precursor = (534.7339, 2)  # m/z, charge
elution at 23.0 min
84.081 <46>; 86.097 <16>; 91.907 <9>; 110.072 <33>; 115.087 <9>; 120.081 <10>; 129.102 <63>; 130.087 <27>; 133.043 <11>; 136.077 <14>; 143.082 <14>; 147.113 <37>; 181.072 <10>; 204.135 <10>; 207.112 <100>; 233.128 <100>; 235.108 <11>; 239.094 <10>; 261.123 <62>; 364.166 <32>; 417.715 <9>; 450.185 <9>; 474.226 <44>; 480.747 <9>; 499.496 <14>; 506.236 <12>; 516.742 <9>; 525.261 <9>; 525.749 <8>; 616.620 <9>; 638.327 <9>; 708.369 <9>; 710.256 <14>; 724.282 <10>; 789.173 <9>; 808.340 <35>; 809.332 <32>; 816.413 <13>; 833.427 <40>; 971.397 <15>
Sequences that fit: {"PYVC(cam)GQC(cam)GK": "tentative, 50%", "PYGC(cam)QVC(cam)GK": "doubtful, 30%", "PYQC(cam)GVC(cam)GK": "doubtful, 5%", "none of these": "doubtful, 15%"}
More than one sequence is compatible with the scan.
Neutral mass: 1067.453 Da
Fragment annotation (first sequence):
a2	233.13
y1-H2O	129.10
b2	261.12
imm K-NH3	84.08
y1	147.11
y7	808.34
y3	364.17
y1-NH3	130.09
y8	971.40
imm Y	136.08
imm C(cam)	133.04
y2	204.14

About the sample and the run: This one is from Homo sapiens. Conditions of this sample: strain: U2OS; extract: His10-SUMO-2 conjugate purification (denaturing). Protease for the digest: trypsin. The spectra were recorded with HCD fragmentation.